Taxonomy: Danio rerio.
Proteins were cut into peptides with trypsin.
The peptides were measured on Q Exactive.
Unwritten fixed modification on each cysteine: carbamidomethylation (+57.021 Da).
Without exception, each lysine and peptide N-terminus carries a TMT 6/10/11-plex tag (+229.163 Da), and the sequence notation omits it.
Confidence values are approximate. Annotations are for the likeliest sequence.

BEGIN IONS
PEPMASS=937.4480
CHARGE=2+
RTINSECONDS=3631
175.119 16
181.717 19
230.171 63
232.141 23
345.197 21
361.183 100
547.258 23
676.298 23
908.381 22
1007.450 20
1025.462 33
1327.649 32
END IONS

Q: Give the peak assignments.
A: 361.183 is y3 | 230.171 is tag ion | 1025.462 is b7 | 1327.649 is y11 | 676.298 is b4 | 547.258 is b3 | 232.141 is y2 | 908.381 is b6-H2O | 345.197 is b1 | 1007.450 is b7-H2O | 175.119 is y1

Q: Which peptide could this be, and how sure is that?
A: DSDEYSVFLIDEGR
Certainty: secure, 99%

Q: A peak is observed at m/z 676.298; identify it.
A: The peak at m/z 676.298 is b4: the first 4 residues (DSDE), charge 1+.

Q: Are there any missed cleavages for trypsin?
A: The peptide contains none.

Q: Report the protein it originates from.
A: Tudor domain-containing 6 (tdrd6, F1R237), residues 86 to 99 (other genes whose proteins hold it: 1).

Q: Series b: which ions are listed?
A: b1, b3, b4 and b7.